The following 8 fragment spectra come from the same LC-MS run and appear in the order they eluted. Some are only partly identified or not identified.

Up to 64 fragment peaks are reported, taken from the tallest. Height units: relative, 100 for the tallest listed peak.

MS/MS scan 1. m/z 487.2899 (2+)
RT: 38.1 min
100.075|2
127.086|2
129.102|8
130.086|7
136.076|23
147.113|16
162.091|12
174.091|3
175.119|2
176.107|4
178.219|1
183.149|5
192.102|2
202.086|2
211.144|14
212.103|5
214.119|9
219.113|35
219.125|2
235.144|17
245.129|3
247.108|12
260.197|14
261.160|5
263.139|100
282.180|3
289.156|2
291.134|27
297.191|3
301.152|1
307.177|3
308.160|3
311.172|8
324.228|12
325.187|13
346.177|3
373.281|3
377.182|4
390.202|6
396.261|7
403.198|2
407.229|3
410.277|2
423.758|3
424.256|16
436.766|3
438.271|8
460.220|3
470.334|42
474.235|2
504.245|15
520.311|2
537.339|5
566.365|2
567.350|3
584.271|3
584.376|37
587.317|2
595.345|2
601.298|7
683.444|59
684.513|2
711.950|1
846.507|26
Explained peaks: 147.113 y1 | 260.197 y2 | 373.281 y3 | 470.334 y4 | 584.376 y5 | 683.444 y6 | 846.507 y7 | 423.758 y7^2 | 291.134 b2 | 390.202 b3 | 504.245 b4 | 601.298 b5 | 129.102 y1-H2O | 130.086 y1-NH3 | 567.350 y5-NH3 | 584.271 b5-NH3 | 100.075 a1 | 263.139 a2 | 183.149 PL-CO internal | 211.144 PL internal | 212.103 NP internal | 214.119 VN internal | 311.172 VNP internal | 324.228 PLI internal | 325.187 NPL internal | 377.182 YVN internal | 424.256 VNPL internal | 438.271 NPLI internal | 474.235 YVNP internal | 136.076 Imm-Y
First choice: (+26.02)-TYVNPLIK
Estimated probability: 0.85
Calculated mass: 972.5644 Da
Precursor error: +0.9 ppm
Backbone bonds with an ion: 7 of 7
Taxon: Flavobacterium johnsoniae

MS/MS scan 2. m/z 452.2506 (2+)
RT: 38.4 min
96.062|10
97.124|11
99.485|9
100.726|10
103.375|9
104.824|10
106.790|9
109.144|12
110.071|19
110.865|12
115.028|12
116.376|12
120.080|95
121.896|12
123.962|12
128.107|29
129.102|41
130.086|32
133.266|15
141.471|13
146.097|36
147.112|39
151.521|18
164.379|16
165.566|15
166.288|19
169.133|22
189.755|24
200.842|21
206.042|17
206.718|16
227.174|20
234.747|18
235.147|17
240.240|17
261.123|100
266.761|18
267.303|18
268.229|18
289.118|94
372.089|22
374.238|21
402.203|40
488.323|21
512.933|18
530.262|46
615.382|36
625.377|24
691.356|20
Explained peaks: 147.112 y1 | 374.238 y3 | 615.382 y5 | 289.118 b2 | 402.203 b3 | 530.262 b4 | 129.102 y1-H2O | 130.086 y1-NH3 | 146.097 a1 | 261.123 a2 | 120.080 Imm-F
First choice: (+26.02)-FDLQQVK
Estimated probability: 0.85
Calculated mass: 902.4862 Da
Precursor error: +0.5 ppm
Backbone bonds with an ion: 4 of 6
Taxon: Flavobacterium johnsoniae

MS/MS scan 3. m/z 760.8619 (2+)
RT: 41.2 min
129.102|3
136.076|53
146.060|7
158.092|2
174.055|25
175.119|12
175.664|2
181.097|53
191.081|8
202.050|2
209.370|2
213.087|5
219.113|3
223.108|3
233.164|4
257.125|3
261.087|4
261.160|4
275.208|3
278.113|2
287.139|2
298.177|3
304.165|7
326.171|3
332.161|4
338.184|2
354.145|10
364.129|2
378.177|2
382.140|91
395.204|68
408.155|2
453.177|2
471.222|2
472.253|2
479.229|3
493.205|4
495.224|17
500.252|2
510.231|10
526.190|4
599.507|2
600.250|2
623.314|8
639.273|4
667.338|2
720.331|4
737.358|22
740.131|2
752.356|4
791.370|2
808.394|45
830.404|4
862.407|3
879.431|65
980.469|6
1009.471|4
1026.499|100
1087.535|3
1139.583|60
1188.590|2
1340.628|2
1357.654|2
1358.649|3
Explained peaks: 175.119 y1 | 338.184 y2 | 395.204 y3 | 510.231 y4 | 623.314 y5 | 737.358 y6 | 808.394 y7 | 879.431 y8 | 1026.499 y9 | 1139.583 y10 | 1357.654 y11 | 382.140 b2 | 495.224 b3 | 158.092 y1-NH3 | 378.177 y3-NH3 | 493.205 y4-NH3 | 720.331 y6-NH3 | 791.370 y7-NH3 | 862.407 y8-NH3 | 1009.471 y9-NH3 | 1340.628 y11-NH3 | 364.129 b2-H2O | 354.145 a2 | 752.356 prec-NH3^2 | 219.113 FA internal | 233.164 IF-CO internal | 257.125 AAN internal | 261.160 IF internal | 304.165 W(+31.99)I-CO internal | 332.161 W(+31.99)I internal | 479.229 W(+31.99)IF internal | 136.076 Imm-Y | 1358.649 y11 iso1
First choice: YW(+31.99)IFAANIDGYR
Estimated probability: 0.90
Calculated mass: 1519.7096 Da
Precursor error: -0.2 ppm
Backbone bonds with an ion: 11 of 11
Taxon: Flavobacterium johnsoniae

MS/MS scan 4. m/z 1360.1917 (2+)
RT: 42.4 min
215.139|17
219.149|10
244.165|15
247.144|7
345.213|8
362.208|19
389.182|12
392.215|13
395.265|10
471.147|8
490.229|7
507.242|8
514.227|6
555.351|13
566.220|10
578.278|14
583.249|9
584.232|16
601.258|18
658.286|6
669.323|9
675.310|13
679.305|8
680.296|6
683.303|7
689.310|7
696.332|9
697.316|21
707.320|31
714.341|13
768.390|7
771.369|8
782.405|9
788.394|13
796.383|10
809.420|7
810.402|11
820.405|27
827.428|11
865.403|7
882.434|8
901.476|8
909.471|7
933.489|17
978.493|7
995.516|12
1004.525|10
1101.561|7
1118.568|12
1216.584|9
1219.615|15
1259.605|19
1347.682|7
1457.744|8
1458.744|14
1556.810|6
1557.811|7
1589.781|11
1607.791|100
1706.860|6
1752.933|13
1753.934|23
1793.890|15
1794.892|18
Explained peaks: 392.215 y4 | 507.242 y5 | 578.278 y6 | 707.320 y7 | 820.405 y8 | 933.489 y9 | 1004.525 y10 | 1118.568 y11 | 1219.615 y12 | 1347.682 y13 | 1607.791 y15 | 1706.860 y16 | 1793.890 y17 | 714.341 b7 | 827.428 b8 | 689.310 y7-H2O | 1589.781 y15-H2O | 696.332 b7-H2O | 697.316 b7-NH3 | 809.420 b8-H2O | 810.402 b8-NH3 | 909.471 b9-NH3 | 995.516 b10-H2O | 389.182 PYQ internal | 490.229 PYQT internal | 675.310 PYQTNA internal | 1794.892 y17 iso1
First choice: ILSN(+0.98)GNNLVSVPYQTNALIEADSTGK
Estimated probability: 0.70
Could also be: ILSNGNN(+0.98)LVSVPYQTNALIEADSTGK 0.10; ILSNGN(+0.98)NLVSVPYQTNALIEADSTGK 0.10
The fragments leave the site open.
Taxon: Flavobacterium johnsoniae

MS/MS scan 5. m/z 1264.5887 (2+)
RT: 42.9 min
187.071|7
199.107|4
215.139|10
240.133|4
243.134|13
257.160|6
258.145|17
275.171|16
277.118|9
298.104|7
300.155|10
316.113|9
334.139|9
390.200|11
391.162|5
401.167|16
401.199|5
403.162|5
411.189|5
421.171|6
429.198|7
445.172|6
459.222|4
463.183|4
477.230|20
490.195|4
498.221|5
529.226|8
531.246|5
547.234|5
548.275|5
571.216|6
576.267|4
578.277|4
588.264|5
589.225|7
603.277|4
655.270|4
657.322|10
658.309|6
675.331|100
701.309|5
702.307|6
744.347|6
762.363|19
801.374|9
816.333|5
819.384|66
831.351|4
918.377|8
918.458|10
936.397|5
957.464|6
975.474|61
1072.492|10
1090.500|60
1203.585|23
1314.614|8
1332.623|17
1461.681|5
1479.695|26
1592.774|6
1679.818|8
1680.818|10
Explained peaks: 275.171 y2 | 390.200 y3 | 477.230 y4 | 578.277 y5 | 675.331 y6 | 762.363 y7 | 819.384 y8 | 918.458 y9 | 975.474 y10 | 1090.500 y11 | 1203.585 y12 | 1332.623 y13 | 1479.695 y14 | 1592.774 y15 | 1679.818 y16 | 243.134 b2 | 300.155 b3 | 429.198 b4 | 576.267 b5 | 936.397 b9 | 257.160 y2-H2O | 258.145 y2-NH3 | 459.222 y4-H2O | 657.322 y6-H2O | 658.309 y6-NH3 | 744.347 y7-H2O | 801.374 y8-H2O | 957.464 y10-H2O | 1072.492 y11-H2O | 1314.614 y13-H2O | 1461.681 y14-H2O | 411.189 b4-H2O | 702.307 b7-H2O | 831.351 b8-H2O | 918.377 b9-H2O | 215.139 a2 | 548.275 a5 | 187.071 EG internal | 199.107 PT internal | 277.118 EF internal | 298.104 EGE-H2O internal | 316.113 EGE internal | 334.139 GEF internal | 391.162 GEFG internal | 401.167 PTSD internal | 421.171 EFGS internal | 463.183 EGEF internal | 529.226 PTSDQ internal | 1680.818 y16 iso1
First choice: LEGEFGSESIFEIN(+0.98)GVGSPTSDQK
Estimated probability: 0.99
Calculated mass: 2527.1602 Da
Precursor error: +1.0 ppm
Backbone bonds with an ion: 19 of 23
Taxon: Flavobacterium johnsoniae

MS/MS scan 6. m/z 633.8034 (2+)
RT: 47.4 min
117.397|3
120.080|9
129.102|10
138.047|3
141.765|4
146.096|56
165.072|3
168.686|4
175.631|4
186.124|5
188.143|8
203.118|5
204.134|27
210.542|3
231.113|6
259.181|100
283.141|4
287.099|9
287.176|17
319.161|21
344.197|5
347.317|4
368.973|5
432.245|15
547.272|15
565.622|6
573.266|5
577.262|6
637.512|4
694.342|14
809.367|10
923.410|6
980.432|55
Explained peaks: 204.134 y2 | 319.161 y3 | 432.245 y4 | 547.272 y5 | 694.342 y6 | 809.367 y7 | 923.410 y8 | 980.432 y9 | 287.176 b2 | 344.197 b3 | 573.266 b5 | 129.102 y1-H2O | 186.124 y2-H2O | 259.181 a2 | 287.099 GND internal | 120.080 Imm-F
First choice: (+26.02)-LFGNDFDLDGK
Estimated probability: 0.70

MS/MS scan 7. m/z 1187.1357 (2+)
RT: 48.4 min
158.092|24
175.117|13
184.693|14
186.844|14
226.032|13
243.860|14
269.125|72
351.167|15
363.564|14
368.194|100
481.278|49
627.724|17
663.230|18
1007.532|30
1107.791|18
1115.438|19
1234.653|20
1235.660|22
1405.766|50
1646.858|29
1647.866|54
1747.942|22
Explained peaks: 175.117 y1 | 1007.532 y9 | 1234.653 y11 | 1646.858 y15 | 269.125 b2 | 368.194 b3 | 481.278 b4 | 158.092 y1-NH3 | 351.167 b3-NH3 | 1235.660 b11-H2O | 1647.866 y15 iso1
First choice: (+26.02)-NQVLFVNQGINLAANSNVYLR
Estimated probability: 0.35

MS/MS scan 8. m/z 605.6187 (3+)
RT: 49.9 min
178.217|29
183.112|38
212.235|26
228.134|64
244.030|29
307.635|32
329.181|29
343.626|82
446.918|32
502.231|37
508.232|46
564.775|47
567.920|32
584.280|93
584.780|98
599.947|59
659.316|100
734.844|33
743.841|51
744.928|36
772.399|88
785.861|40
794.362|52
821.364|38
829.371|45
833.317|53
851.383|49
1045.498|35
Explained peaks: 659.316 y5 | 772.399 y6 | 743.841 y12^2 | 794.362 y13^2 | 851.383 y14^2 | 228.134 b2 | 329.181 b3 | 833.317 b7 | 599.947 prec-NH3^3
First choice: LNTFGDFPLLSFYSR plus a calcium ion in place of two protons (+37.947 Da), site not determined
Estimated probability: 0.40

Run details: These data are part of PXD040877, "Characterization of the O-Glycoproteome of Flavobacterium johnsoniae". Species sampled: Flavobacterium johnsoniae UW101. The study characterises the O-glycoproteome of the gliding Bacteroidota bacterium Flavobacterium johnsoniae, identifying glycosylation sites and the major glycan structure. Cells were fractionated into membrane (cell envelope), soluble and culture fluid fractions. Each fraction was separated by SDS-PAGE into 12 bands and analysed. Sample details: strain: UW101; extract: SDS-PAGE gel bands, trypsin digest. Digestion was done with trypsin. Which instrument? Orbitrap Fusion Lumos.